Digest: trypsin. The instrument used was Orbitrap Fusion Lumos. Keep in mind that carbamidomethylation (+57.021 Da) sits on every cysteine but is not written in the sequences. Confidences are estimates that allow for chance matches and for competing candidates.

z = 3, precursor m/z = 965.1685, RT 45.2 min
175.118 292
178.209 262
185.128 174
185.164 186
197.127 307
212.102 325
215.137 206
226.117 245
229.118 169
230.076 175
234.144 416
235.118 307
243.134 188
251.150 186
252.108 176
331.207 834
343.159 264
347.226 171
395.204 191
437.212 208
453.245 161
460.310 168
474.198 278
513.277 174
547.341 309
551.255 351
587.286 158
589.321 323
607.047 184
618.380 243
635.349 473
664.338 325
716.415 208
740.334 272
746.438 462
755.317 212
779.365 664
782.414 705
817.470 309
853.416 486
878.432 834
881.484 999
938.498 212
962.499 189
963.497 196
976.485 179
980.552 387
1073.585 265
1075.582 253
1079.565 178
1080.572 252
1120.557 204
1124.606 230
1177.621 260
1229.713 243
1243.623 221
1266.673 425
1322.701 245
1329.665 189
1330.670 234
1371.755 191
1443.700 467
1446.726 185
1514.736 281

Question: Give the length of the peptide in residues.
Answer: Its length is 30 residues.

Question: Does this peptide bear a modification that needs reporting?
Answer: Negative.

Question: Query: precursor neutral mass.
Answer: 2892.484 Da; that is (m/z − 1.00728) times 3.

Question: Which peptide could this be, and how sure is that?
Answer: VLHDGIFVVGSAALAGGSYDFAGAASLLSK - 99%

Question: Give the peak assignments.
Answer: 881.48 b8 | 782.41 b7 | 635.35 b6 | 1443.70 y15 | 746.44 y8 | 1266.67 b13 | 234.14 y2 | 980.55 b9 | 589.32 b12-H2O++ | 817.47 y9 | 547.34 y5 | 1514.74 y16 | 1177.62 b12-H2O | 618.38 y6 | 1330.67 b28++ | 1124.61 b11 | 1329.67 y13 | 185.16 a2 | 1079.57 y11 | 347.23 y3 | 460.31 y4

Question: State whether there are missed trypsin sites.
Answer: None present.